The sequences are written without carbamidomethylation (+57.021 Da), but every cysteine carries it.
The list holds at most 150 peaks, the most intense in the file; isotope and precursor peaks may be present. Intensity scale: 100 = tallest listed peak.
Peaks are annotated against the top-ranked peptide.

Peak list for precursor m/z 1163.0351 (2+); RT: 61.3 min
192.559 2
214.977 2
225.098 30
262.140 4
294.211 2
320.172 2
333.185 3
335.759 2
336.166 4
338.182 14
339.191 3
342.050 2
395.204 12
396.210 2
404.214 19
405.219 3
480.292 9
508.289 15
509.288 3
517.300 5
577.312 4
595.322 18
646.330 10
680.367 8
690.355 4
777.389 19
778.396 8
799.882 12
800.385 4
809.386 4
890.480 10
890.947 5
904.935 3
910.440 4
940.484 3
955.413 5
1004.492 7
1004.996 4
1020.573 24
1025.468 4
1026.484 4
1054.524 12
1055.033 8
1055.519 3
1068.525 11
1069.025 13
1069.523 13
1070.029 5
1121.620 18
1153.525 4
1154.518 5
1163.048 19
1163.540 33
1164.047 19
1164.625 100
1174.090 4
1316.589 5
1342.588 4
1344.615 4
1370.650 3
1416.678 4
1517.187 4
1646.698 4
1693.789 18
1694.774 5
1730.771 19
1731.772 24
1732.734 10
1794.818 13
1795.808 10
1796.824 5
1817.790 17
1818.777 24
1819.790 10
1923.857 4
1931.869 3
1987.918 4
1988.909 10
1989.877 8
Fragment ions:
y2 +DK: 262.140
y4 +AA: 404.214
y5 +I: 517.300
y6 +Y: 680.367
y8 +CD: 955.413
y9 +I: 1068.525
y11 +CN: 1342.588
y14 +PYQ: 1730.771
y15 +S: 1817.790
y17 +GI: 1987.918
b2 +SH: 225.098
b3 +L: 338.182
b4 +G: 395.204
b5 +I: 508.289
b6 +S: 595.322
b12: 1370.650
y7-H2O: 777.389
b3-H2O: 320.172
b6-H2O: 577.312
a5: 480.292
p-NH3++: 1154.518
b4 13C: 396.210
y4 13C: 405.219
b5 13C: 509.288
y7-H2O 13C: 778.396
y9 13C: 1069.523
y14 13C: 1731.772
Possible identities:
1) SHLGISPYQCNICDYIAADK	secure
PTMs: only the fixed ones
Mass error: -0.4 ppm
Bonds covered: 12 of 19
Protein match: Ras-responsive element-binding protein 1 (RREB1, Q92766)
Organism: Homo sapiens
Order not shown by the fragments: S1-H2, P7-Q9, C10-N11, C13-D14, D19-K20

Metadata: The specimen is from Homo sapiens. Sample details: strain: U2OS; treatment: hydroxyurea; time: 24 h; extract: His10-SUMO-2 conjugate purification (denaturing). The digest was prepared with trypsin. Dissociation method: HCD.